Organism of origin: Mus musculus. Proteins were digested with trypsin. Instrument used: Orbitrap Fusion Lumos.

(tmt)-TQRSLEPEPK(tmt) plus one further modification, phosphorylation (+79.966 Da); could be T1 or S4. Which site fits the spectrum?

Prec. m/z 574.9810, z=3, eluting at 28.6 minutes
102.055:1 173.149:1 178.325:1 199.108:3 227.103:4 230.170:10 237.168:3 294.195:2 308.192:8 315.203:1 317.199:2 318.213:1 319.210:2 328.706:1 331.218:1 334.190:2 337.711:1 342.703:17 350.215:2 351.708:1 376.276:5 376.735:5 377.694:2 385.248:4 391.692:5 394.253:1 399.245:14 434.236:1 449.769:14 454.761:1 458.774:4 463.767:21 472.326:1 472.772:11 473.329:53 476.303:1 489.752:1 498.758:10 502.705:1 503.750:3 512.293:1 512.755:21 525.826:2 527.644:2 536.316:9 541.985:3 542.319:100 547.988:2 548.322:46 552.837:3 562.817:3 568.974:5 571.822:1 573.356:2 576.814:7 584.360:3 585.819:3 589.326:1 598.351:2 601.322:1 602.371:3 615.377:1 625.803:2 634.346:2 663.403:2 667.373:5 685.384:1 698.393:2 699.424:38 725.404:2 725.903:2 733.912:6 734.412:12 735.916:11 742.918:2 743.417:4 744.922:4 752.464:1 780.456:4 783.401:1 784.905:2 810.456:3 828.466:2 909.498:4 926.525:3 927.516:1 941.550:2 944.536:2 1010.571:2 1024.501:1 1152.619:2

The peptide is (tmt)-TQRS(ph)LEPEPK(tmt); the site is S4. It is S4, and not T1, that fits b3^2 at 308.192, b1 at 331.218 and b3 at 615.377.

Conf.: 99%
Annotated peaks: 102.055 imm E | 199.108 internal EP-CO | 227.103 internal EP | 230.170 cleaved tag | 237.168 y2^2 | 308.192 b3^2 | 331.218 b1 | 342.703 b4-H3PO4^2 | 350.215 y4^2 | 376.276 y1 | 391.692 b4^2 | 399.245 b5-H3PO4^2 | 463.767 b6-H3PO4^2 | 473.329 y2 | 503.750 b6-H2O^2 | 512.293 b7-H3PO4^2 | 512.755 b6^2 | 542.319 p-H3PO4^3 | 568.974 p-H2O^3 | 576.814 b8-H3PO4^2 | 584.360 y3-H2O | 598.351 b3-NH3 | 602.371 y3 | 615.377 b3 | 625.803 b8^2 | 699.424 y4 | 810.456 y5-H2O | 828.466 y5 | 926.525 b6-H3PO4 | 941.550 y6 | 1010.571 y7-H3PO4 | 1024.501 b6 | 1152.619 b8-H3PO4